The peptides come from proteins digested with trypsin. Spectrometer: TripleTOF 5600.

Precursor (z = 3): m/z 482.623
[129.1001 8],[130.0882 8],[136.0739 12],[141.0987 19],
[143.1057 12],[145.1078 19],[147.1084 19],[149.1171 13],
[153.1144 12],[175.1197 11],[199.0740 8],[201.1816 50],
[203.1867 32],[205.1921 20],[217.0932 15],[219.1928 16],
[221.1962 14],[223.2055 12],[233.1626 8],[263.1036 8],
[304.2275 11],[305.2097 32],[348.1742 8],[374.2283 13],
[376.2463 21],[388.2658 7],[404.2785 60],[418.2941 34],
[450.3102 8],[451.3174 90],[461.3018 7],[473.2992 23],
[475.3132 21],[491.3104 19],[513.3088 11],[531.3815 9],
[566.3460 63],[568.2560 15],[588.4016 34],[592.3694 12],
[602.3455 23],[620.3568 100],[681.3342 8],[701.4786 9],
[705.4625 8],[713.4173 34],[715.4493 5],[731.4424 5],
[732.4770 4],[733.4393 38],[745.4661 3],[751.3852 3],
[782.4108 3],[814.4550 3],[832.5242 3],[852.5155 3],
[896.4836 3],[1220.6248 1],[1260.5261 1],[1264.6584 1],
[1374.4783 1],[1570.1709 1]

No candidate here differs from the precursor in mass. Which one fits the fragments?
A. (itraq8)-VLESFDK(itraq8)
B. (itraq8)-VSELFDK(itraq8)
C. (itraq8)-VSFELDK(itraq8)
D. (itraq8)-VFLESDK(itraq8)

B, namely (itraq8)-VSELFDK(itraq8). Looking at matched b and y ions, we get 5 for A, 7 for B, 4 for C and 4 for D.

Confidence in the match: 0.99
Annotated peaks:
ion	m/z
internal FD	263.1036
intact tag	305.2097
b1	404.2785
y1	451.3174
b2-H2O	473.2992
b2	491.3104
y2	566.3460
a3	592.3694
b3-H2O	602.3455
b3	620.3568
y3	713.4173
b4	733.4393